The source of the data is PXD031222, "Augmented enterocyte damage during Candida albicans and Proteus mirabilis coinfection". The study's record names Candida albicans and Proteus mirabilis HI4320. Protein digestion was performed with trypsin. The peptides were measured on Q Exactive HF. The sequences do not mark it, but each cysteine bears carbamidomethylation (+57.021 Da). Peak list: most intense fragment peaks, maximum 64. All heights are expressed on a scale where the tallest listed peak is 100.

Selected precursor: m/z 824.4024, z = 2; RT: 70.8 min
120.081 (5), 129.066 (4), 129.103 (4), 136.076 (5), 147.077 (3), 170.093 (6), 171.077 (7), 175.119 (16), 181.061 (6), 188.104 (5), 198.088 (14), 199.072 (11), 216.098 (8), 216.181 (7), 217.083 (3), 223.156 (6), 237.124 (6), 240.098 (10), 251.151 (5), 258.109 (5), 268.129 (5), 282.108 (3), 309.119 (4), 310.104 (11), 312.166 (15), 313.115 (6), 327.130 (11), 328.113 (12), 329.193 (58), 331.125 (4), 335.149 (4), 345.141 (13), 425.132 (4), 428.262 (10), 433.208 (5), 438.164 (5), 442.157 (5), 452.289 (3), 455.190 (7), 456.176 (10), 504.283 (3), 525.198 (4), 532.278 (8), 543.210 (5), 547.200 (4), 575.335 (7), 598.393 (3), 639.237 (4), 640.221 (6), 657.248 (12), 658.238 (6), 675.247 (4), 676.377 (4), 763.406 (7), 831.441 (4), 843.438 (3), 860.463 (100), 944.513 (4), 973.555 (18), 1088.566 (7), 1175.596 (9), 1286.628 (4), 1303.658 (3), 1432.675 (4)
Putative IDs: {"QSEQSDIPSTFVPGR": "99%"}
Formula: C70H110N20O26
Precursor mass error: +0.1 ppm
Share of listed intensity explained: 76%
Cleavages seen: 12 of 14
Source protein: 7-cyano-7-deazaguanine synthase (queC, B4EU60)
Neutral mass: 1646.790 Da
Peak identities: {"y1": 175.119, "y3": 329.193, "y4": 428.262, "y5": 575.335, "y6": 676.377, "y7": 763.406, "y8": 860.463, "y9": 973.555, "y10": 1088.566, "y11": 1175.596, "y12": 1303.658, "b2": 216.098, "b3": 345.141, "b6": 675.247, "y3-NH3": 312.166, "y8-NH3": 843.438, "y12-NH3": 1286.628, "b2-H2O": 198.088, "b2-NH3": 199.072, "b3-H2O": 327.130, "b3-NH3": 328.113, "b4-H2O": 455.190, "b4-NH3": 456.176, "b5-NH3": 543.210, "b6-H2O": 657.248, "b6-NH3": 658.238, "a2": 188.104, "internal-SE": 217.083, "internal-EQ-H2O": 240.098, "internal-EQ": 258.109, "internal-QSD-H2O": 313.115, "internal-QSD": 331.125, "internal-PSTF": 433.208, "internal-PSTFV": 532.278, "imm F": 120.081}